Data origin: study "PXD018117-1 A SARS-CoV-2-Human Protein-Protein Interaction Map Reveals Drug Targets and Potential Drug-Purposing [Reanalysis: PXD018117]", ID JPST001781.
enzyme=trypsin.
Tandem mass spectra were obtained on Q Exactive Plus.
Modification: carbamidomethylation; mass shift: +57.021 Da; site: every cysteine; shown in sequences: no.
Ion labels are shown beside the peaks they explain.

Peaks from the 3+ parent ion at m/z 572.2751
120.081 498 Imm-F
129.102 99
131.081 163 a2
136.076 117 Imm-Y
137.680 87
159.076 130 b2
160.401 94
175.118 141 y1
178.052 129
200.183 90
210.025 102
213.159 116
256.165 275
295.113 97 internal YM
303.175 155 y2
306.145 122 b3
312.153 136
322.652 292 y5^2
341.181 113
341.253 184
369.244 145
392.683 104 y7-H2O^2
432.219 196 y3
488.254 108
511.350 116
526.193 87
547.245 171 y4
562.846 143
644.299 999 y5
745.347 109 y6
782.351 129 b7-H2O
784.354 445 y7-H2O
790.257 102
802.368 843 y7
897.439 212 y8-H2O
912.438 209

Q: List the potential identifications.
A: TGFYMSLIGTPDEQR
How sure: 0.99

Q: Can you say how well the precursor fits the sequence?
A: The computed m/z is 572.2750; the error is therefore +0.1 ppm.

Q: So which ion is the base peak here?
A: The ion y5 accounts for m/z 644.299: the last 5 residues (PDEQR), charge 1+.

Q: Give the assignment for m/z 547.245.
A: At m/z 547.245 the ion is y4, which denotes the last 4 residues (DEQR), charge 1+.

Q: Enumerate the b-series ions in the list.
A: b2 and b3.